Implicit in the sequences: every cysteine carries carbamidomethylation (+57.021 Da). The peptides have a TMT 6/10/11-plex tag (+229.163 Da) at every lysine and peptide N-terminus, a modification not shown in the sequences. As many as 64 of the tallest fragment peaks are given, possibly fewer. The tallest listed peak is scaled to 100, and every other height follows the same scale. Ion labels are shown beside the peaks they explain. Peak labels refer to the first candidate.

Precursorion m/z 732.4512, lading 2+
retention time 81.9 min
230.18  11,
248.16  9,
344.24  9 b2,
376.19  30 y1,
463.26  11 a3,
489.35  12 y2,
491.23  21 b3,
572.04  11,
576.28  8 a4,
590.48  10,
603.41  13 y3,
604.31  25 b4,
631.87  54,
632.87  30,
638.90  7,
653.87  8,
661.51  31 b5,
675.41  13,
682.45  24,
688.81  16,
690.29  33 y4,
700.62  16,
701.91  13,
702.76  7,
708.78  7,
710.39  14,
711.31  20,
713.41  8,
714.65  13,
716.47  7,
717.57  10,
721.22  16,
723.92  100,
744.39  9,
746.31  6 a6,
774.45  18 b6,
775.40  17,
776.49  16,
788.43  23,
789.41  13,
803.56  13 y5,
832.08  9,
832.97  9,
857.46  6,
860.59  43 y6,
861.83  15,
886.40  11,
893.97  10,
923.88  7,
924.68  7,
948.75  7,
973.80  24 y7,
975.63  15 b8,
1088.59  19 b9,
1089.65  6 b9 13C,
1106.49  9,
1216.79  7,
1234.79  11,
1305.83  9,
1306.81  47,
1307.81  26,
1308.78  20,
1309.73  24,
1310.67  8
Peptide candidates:
#1 GGFLGLSNIK | high
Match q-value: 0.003
Protein: Mucin-1 (MUC1, P15941)
Protein positions: 1084-1093
Observed mass: 1462.888 Da
Peptide ends: one end was not made by the enzyme
Residues whose order the peaks leave open: G1-G2

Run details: Sampled organism(s): Homo sapiens. Sample conditions: material: bronchoalveolar lavage fluid supernatant; mixed groups: active TB pretreatment and end of treatment in one TMT set; extract: albumin and IgG depleted, C18 StageTip fractionated peptides; fraction: fraction 9. Protease for the digest: trypsin. Mass spectrometer: Orbitrap Fusion Lumos. Fragmentation method: CID. Expect fragment mass errors of up to 0.5 m/z.